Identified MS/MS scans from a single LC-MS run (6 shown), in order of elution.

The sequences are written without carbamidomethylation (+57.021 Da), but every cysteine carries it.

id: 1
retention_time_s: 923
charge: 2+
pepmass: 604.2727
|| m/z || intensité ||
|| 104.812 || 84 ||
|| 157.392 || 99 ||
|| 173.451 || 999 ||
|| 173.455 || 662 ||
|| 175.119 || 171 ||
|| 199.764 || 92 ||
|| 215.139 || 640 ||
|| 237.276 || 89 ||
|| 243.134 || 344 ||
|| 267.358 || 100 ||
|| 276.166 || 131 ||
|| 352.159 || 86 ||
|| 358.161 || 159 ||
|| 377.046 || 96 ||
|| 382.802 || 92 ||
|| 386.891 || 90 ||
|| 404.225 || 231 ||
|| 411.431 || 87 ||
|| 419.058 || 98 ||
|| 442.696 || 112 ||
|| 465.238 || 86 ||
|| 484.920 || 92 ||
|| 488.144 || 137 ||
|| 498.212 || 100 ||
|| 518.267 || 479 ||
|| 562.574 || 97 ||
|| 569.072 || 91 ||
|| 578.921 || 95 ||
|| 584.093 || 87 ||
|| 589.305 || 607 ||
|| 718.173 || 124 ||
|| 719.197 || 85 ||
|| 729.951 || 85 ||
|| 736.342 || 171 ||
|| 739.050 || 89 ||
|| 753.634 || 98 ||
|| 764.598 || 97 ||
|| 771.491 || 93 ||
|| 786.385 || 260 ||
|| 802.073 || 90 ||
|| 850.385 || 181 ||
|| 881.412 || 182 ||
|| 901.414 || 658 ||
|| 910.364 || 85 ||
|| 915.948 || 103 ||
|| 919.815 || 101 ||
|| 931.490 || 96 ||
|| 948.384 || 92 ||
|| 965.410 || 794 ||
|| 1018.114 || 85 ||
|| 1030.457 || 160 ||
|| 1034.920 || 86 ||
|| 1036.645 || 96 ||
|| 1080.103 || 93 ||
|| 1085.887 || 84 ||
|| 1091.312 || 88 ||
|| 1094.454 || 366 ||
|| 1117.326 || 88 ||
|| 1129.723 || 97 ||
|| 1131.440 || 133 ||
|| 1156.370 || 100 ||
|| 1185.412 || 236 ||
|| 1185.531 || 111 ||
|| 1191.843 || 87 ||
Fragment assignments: y1 +R at 175.119, y2 +T at 276.166, y3 +Q at 404.225, y4 +N at 518.267, y5 +A at 589.305, y6 +M(ox) at 736.342, y7 +N at 850.385, y8 +D at 965.410, y9 +E at 1094.454, b2 +IE at 243.134, b3 +D at 358.161, y7-CH4SO at 786.385, y8-CH4SO at 901.414, y8-NH3 at 948.384, y9-CH4SO at 1030.457, a2 at 215.139
Best candidate: IEDNM(ox)ANQTR 0.99
Theoretical neutral mass: 1206.5299 Da; Error: +0.8 ppm; Protein's organism: Sulfurospirillum multivorans; Neutral mass: 1206.531 Da; Order not shown by the fragments: none

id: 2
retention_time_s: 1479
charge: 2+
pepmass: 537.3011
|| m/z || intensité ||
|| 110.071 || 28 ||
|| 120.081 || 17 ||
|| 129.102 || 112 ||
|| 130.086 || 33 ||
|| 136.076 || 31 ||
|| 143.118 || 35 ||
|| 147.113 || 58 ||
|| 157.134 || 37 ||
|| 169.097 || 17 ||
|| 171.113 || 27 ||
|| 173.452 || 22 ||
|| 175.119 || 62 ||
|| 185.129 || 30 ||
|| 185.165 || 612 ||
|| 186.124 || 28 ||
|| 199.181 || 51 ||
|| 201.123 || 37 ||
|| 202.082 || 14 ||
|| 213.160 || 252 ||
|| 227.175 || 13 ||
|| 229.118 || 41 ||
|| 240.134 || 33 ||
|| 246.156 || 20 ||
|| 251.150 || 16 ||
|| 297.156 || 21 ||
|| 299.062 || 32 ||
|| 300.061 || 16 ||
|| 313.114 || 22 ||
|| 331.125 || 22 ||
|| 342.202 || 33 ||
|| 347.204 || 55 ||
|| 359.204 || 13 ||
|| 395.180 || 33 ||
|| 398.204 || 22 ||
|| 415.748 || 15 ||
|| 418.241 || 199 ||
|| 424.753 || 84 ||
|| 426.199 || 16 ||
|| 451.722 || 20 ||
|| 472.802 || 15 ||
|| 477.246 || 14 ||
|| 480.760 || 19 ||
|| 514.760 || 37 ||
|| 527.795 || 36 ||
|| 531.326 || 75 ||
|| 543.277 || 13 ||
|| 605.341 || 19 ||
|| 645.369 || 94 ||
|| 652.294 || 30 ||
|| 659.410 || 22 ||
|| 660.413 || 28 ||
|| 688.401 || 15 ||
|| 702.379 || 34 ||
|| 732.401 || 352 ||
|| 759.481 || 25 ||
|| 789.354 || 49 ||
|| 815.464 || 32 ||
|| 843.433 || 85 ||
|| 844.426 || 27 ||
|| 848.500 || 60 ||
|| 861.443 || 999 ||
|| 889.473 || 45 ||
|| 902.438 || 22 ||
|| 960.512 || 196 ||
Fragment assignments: y1 +R at 175.119, y2 +A at 246.156, y3 +T at 347.204, y4 +A at 418.241, y5 +I at 531.326, y6 +N at 645.369, y7 +S at 732.401, y8 +E at 861.443, y9 +V at 960.512, y9^2+ at 480.760, b2 +IV at 213.160, b3 +E at 342.202, b5 +SN at 543.277, y8-H2O at 843.433, a2 at 185.165, internal-IA-CO at 157.134, internal-IA at 185.129, internal-VE-CO at 201.123, internal-SN at 202.082, internal-VE at 229.118, internal-ESN-H2O at 313.114, internal-ESN at 331.125
Best candidate: IVESNIATAR 0.99
Theoretical neutral mass: 1072.5877 Da; Error: -0.0 ppm; Protein's organism: Sulfurospirillum multivorans; Neutral mass: 1072.588 Da; Order not shown by the fragments: none

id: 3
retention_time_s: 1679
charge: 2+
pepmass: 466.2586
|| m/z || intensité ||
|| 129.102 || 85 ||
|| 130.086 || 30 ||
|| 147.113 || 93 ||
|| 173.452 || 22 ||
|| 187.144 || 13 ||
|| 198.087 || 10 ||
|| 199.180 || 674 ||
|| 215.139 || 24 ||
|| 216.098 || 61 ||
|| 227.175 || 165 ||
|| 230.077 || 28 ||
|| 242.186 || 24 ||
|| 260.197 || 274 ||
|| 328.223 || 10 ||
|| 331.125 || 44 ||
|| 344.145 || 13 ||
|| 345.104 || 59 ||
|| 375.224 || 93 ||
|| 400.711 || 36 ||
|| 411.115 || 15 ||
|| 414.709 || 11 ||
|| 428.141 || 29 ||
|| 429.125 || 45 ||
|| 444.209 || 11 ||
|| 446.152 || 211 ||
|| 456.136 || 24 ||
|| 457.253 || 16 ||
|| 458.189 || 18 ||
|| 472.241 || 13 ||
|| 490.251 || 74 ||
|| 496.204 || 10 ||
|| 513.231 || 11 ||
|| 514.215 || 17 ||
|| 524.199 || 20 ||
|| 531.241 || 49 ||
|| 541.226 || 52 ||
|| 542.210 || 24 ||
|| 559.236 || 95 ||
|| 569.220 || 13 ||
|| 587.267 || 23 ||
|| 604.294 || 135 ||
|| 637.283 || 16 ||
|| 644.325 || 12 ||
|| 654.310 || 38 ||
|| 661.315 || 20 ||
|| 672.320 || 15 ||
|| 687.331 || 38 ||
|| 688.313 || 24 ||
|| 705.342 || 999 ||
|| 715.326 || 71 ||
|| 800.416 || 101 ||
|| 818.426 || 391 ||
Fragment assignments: y1 +K at 147.113, y2 +L at 260.197, y3 +D at 375.224, y4 +D at 490.251, y5 +N at 604.294, y6 +T at 705.342, y7 +L at 818.426, b2 +IL at 227.175, b3 +T at 328.223, b6 +NDD at 672.320, y1-H2O at 129.102, y1-NH3 at 130.086, y2-H2O at 242.186, y4-H2O at 472.241, y5-NH3 at 587.267, y6-H2O at 687.331, y6-NH3 at 688.313, y7-H2O at 800.416, y7-H2O^2+ at 400.711, b6-H2O at 654.310, a2 at 199.180, a6 at 644.325, parent-H2O^2+ at 457.253, internal-LT-CO at 187.144, internal-TN-H2O at 198.087, internal-LT at 215.139, internal-TN at 216.098, internal-ND at 230.077, internal-TND at 331.125, internal-DDL at 344.145, internal-NDD at 345.104, internal-LTND at 444.209, internal-TNDD at 446.152, internal-NDDL at 458.189
Best candidate: ILTNDDLK 0.99
Theoretical neutral mass: 930.5022 Da; Error: +0.5 ppm; Protein's organism: Sulfurospirillum multivorans; Neutral mass: 930.503 Da; Order not shown by the fragments: none

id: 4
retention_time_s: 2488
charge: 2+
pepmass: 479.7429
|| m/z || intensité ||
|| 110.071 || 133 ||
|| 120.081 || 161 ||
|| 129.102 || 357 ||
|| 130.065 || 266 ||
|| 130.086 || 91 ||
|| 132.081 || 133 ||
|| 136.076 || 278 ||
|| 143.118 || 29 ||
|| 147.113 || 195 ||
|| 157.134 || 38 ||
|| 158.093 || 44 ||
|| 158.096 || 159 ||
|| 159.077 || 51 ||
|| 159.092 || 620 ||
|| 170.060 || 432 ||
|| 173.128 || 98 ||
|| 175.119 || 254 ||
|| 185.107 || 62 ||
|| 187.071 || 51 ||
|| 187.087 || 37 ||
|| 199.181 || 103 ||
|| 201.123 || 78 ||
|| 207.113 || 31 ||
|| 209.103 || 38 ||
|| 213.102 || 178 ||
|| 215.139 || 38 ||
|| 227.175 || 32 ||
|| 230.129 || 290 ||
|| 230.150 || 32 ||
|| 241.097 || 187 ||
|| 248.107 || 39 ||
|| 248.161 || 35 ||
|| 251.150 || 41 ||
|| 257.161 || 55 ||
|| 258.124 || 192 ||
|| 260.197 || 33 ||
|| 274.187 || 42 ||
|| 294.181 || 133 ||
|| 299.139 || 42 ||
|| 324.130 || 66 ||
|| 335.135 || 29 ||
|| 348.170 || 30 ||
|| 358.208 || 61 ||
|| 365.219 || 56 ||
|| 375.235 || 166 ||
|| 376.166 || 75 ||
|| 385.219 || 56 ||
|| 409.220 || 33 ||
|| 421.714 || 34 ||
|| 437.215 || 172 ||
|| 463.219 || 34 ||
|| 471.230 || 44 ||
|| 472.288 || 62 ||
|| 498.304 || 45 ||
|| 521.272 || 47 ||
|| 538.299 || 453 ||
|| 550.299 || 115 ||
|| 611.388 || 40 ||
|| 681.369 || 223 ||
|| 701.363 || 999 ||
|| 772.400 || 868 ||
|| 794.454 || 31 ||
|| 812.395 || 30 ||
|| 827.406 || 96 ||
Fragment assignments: y1 +R at 175.119, y2 +V at 274.187, y3 +T at 375.235, y4 +Y at 538.299, y5 +Y at 701.363, y6 +A at 772.400, b2 +WA at 258.124, y1-NH3 at 158.093, y2-NH3 at 257.161, y3-NH3 at 358.208, y4-NH3 at 521.272, a2 at 230.129, parent-NH3^2+ at 471.230, internal-TV-CO at 173.128, internal-TV at 201.123, immonium Y at 136.076, immonium W at 159.092
Best candidate: WAYYTVR 0.99
Theoretical neutral mass: 957.4709 Da; Error: +0.4 ppm; Protein's organism: Sulfurospirillum multivorans; Neutral mass: 957.471 Da; Order not shown by the fragments: none

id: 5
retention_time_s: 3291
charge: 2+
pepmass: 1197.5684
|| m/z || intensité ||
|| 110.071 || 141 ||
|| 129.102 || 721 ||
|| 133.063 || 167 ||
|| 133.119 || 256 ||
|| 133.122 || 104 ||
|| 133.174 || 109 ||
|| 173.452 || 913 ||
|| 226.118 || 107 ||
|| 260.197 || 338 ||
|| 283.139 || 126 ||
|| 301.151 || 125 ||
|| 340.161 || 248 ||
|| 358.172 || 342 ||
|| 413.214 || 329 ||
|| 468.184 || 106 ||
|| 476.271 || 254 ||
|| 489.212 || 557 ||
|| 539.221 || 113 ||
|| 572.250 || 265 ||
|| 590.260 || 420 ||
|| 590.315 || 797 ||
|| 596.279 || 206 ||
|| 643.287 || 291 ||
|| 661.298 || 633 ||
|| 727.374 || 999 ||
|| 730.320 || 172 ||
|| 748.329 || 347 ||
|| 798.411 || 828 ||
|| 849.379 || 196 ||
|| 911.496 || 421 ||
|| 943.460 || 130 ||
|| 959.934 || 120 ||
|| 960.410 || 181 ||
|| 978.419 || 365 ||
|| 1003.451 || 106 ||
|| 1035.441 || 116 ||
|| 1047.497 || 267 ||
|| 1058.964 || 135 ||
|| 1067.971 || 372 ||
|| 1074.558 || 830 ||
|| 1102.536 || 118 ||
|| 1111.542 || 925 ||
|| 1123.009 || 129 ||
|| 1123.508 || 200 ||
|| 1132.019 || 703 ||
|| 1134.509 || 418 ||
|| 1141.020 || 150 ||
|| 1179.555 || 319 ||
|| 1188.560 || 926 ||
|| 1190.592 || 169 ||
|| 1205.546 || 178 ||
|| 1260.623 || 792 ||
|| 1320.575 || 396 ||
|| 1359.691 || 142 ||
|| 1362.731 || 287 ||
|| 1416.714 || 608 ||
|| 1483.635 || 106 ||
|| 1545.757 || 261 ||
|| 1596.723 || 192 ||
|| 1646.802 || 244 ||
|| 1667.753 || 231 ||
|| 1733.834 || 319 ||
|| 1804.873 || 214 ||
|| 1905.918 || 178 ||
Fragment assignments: y2 +KL at 260.197, y4 +SE at 476.271, y5 +N at 590.315, y6 +H at 727.374, y7 +A at 798.411, y8 +L at 911.496, y9 +Y at 1074.558, y11 +AD at 1260.623, y12 +V at 1359.691, y13 +G at 1416.714, y14 +E at 1545.757, y15 +T at 1646.802, y16 +S at 1733.834, y17 +A at 1804.873, y18 +T at 1905.918, y20^2+ +GM at 1047.497, y21^2+ +K at 1111.542, b3 +GDK at 301.151, b4 +G at 358.172, b5 +M at 489.212, b6 +T at 590.260, b7 +A at 661.298, b8 +S at 748.329, b9 +T at 849.379, b10 +E at 978.419, b11 +G at 1035.441, b12 +V at 1134.509, b13 +A at 1205.546, b14 +D at 1320.575, b15 +Y at 1483.635, b16 +L at 1596.723, b17 +A at 1667.753, b19^2+ +HN at 959.934, b20^2+ +S at 1003.451, b21^2+ +E at 1067.971, b22^2+ +K at 1132.019, y21-H2O^2+ at 1102.536, b3-H2O at 283.139, b4-H2O at 340.161, b6-H2O at 572.250, b7-H2O at 643.287, b8-H2O at 730.320, b10-H2O at 960.410, b21-H2O^2+ at 1058.964, b22-H2O^2+ at 1123.009, b22-NH3^2+ at 1123.508, parent-H2O^2+ at 1188.560, internal-HNSE at 468.184, immonium H at 110.071
Best candidate: GDKGMTASTEGVADYLAHNSEKL 0.99
Theoretical neutral mass: 2393.1169 Da; Error: +2.2 ppm; Protein's organism: Sulfurospirillum multivorans; Neutral mass: 2393.122 Da; Order not shown by the fragments: G1-D2

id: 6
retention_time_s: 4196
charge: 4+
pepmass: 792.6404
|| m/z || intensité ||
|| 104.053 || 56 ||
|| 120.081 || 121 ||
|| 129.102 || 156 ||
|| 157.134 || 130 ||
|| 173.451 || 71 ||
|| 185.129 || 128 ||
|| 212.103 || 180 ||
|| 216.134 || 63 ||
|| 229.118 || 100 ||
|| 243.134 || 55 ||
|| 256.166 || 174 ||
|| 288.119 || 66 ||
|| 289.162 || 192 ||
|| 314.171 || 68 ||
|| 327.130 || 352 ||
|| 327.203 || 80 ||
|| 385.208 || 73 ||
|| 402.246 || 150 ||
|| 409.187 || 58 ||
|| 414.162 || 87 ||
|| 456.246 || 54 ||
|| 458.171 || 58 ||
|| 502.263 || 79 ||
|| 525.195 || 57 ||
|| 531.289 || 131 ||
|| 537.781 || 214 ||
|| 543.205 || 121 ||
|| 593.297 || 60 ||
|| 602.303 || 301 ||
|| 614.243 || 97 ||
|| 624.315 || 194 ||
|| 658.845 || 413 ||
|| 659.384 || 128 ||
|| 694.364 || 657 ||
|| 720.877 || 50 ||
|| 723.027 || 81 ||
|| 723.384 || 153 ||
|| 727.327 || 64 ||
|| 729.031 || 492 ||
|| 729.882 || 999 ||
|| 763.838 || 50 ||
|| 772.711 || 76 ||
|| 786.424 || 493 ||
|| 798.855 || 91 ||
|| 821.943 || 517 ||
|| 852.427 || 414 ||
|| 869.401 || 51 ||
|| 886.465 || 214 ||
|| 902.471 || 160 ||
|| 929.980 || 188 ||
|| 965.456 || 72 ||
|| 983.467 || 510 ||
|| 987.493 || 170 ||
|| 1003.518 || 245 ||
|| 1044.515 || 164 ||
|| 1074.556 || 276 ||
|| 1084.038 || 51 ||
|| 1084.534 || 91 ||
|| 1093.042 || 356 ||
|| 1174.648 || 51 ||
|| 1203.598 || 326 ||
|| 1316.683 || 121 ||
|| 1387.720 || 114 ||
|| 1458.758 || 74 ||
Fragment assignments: y3 +GGR at 289.162, y4 +I at 402.246, y5 +E at 531.289, y6 +K at 659.384, y8 +NE at 902.471, y9 +T at 1003.518, y9^2+ at 502.263, y10 +A at 1074.556, y10^2+ at 537.781, y11 +E at 1203.598, y11^2+ at 602.303, y12 +I at 1316.683, y12^2+ at 658.845, y13 +A at 1387.720, y13^2+ at 694.364, y14 +A at 1458.758, y14^2+ at 729.882, y15^2+ +L at 786.424, y16^2+ +A at 821.943, y17^2+ +E at 886.465, y18^2+ +S at 929.980, y19^2+ +D at 987.493, y20^2+ +N at 1044.515, y21^2+ +P at 1093.042, y21^3+ at 729.031, y22^3+ +M at 772.711, b2 +SK at 216.134, b6 at 624.315, b7 +V at 723.384, b8 +E at 852.427, b9 +M at 983.467, b15^2+ at 798.855, y11-H2O^2+ at 593.297, y14-H2O^2+ at 720.877, y21-H2O^2+ at 1084.038, y21-NH3^2+ at 1084.534, b9-H2O at 965.456, internal-AL-CO at 157.134, internal-AL at 185.129, internal-PN at 212.103, internal-VE at 229.118, internal-IE at 243.134, internal-ALA at 256.166, internal-SEA at 288.119, internal-EAL at 314.171, internal-PND at 327.130, internal-ALAA at 327.203, internal-EALA at 385.208, internal-GFGF at 409.187, internal-PNDS at 414.162, internal-MPND at 458.171, internal-PNDSE at 543.205, internal-PNDSEA at 614.243, immonium M at 104.053, immonium F at 120.081
Best candidate: SKGFGFVEMPNDSEALAAIEATNEKEIGGR 0.99
Theoretical neutral mass: 3166.5241 Da; Error: +2.6 ppm; Protein's organism: Sulfurospirillum multivorans; Neutral mass: 3166.532 Da; Order not shown by the fragments: S1-K2, G3-F6, N23-E24, G28-R30

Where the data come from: Species in the dataset: Sulfurospirillum multivorans and Sulfurospirillum cavolei NBRC 109482. Cells lysed by bead mill; crude extract run briefly into SDS gel, band excised, reduced, alkylated, trypsin digested, ZipTip desalted; nano-LC C18 90 min gradient, Orbitrap Fusion DDA with HCD. Experimental condition: material: cells; extract: crude extract, short SDS gel cleanup. The protease here was trypsin. Instrument: Orbitrap Fusion (fragmentation by HCD).